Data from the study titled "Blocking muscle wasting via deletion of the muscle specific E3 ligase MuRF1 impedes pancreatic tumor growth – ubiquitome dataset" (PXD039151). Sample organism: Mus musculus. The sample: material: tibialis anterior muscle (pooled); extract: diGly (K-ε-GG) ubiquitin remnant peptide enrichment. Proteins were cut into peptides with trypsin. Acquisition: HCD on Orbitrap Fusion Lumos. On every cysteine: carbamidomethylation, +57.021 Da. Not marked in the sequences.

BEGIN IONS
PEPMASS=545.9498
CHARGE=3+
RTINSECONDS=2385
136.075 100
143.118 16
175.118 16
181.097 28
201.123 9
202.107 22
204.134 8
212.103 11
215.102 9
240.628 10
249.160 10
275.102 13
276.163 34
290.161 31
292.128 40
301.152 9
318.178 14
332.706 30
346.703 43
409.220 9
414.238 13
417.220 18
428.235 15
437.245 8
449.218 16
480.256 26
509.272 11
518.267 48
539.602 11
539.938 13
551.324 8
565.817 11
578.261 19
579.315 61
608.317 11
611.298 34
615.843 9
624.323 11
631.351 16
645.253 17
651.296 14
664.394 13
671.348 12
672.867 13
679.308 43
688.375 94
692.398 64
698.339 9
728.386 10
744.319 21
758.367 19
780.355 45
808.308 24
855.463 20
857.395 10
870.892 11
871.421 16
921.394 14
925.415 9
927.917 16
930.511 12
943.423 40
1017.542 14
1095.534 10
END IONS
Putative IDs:
1. YQVDLSK[GG]GLTNQR, probability 0.90
PTMs: a diglycine remnant of ubiquitin on K7
Elemental formula: C69H114N22O24
Precursor error: -6.1 ppm
Bonds covered: 9 of 12
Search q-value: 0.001
Source protein: Sodium/potassium-transporting ATPase subunit alpha-2 (Atp1a2, Q6PIE5)
Order not shown by the fragments: Y1-Q2, V3-D4, N11-Q12
Peaks accounted for:
136.075,imm(Y)
175.118,y1
275.102,b2-NH3
292.128,b2
417.220,y3
509.272,y8²⁺
518.267,y4
565.817,y9²⁺
631.351,y5
671.348,y6-NH3
672.867,y11²⁺
688.375,y6
728.386,y12-NH3²⁺
930.511,y7
1017.542,y8
Probable second peptide in the scan: HRWVIYTTEMNGK/3 at m/z 545.61, with y2 204.134, y3 318.178, y4 449.218, y5 578.261, b4 579.315, y6 679.308, b5 692.398, y7 780.355, b6 855.463, y8 943.423